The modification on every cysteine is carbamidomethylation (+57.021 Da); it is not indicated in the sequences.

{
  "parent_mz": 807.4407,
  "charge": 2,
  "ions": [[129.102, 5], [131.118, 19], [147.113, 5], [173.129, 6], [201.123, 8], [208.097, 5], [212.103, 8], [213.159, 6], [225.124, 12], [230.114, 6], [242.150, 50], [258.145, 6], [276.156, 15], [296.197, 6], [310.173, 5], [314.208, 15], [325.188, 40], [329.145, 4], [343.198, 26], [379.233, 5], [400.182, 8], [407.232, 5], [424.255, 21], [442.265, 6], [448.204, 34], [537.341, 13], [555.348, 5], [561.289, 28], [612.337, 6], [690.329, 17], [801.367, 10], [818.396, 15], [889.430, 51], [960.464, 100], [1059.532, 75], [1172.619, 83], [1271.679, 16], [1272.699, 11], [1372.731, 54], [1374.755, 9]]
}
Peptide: LQTVLVAAQEIGDEK
Assignment confidence: almost certain, 99%
Modifications: none
Calculated mass: 1612.8672 Da
Matched intensity: 92%
Backbone bonds with an ion: 12 of 14
Observed mass: 1612.867 Da
Fragment annotation: 129.102 = y1-H2O | 147.113 = y1 | 173.129 = int. TV-CO | 201.123 = int. TV | 212.103 = int. QT-H2O | 213.159 = int. VL | 225.124 = b2-NH3 | 230.114 = int. QT | 242.150 = b2 | 258.145 = y2-H2O | 276.156 = y2 | 296.197 = int. TVL-H2O | 314.208 = int. TVL | 325.188 = b3-H2O | 329.145 = int. AQE | 343.198 = b3 | 400.182 = int. AAQE | 424.255 = b4-H2O | 442.265 = b4 | 448.204 = y4 | 537.341 = b5-H2O | 555.348 = b5 | 561.289 = y5 | 690.329 = y6 | 801.367 = y7-NH3 | 818.396 = y7 | 889.430 = y8 | 960.464 = y9 | 1059.532 = y10 | 1172.619 = y11 | 1271.679 = y12 | 1372.731 = y13

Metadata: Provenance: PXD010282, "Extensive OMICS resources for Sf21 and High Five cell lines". Species in the dataset: Spodoptera frugiperda and Trichoplusia ni. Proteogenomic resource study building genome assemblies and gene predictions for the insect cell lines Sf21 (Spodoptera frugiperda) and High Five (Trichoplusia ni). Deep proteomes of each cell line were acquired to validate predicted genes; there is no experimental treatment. Sample conditions: strain: High Five; material: cells; extract: tryptic peptides, high pH reversed-phase prefractionated; method: MaxQuant Andromeda peak list, HCD FTMS. The protease used was trypsin. Fragment peaks have been charge-reduced to 1+ wherever their charge could be determined.